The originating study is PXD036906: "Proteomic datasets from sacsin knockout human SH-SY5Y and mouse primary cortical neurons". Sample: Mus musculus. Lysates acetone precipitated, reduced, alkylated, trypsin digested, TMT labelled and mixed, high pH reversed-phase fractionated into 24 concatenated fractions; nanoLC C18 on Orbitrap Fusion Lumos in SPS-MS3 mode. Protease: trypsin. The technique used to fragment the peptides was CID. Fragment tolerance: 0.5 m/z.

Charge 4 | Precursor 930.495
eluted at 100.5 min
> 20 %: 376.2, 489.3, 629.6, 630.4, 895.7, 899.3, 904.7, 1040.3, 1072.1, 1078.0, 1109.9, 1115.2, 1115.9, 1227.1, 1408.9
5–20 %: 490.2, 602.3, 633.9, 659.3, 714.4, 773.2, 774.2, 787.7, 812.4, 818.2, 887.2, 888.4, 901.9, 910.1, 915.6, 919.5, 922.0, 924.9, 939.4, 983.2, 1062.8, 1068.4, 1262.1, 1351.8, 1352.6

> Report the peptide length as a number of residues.
The peptide has 27 residues.

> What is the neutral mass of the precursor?
Neutral mass: 3717.951 Da; formula: (m/z − 1.00728) × 4.

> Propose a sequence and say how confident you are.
{"(+229.16)-SLENDIK(+229.16)PAFGTNQEDYASYIMNGIIK(+229.16)": 0.99}

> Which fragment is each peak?
y2 (489.3) | y6 (904.7) | b16++ (1109.9) | y1 (376.2) | b18++ (1227.1) | b10++ (787.7) | y4 (659.3) | b20++ (1351.8) | y5 (773.2) | b9++ (714.4) | y3 (602.3)

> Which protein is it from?
Vesicle-fusing ATPase (Nsf, P46460), residues 483 to 509.

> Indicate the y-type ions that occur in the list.
y1, y2, y3, y4, y5 and y6.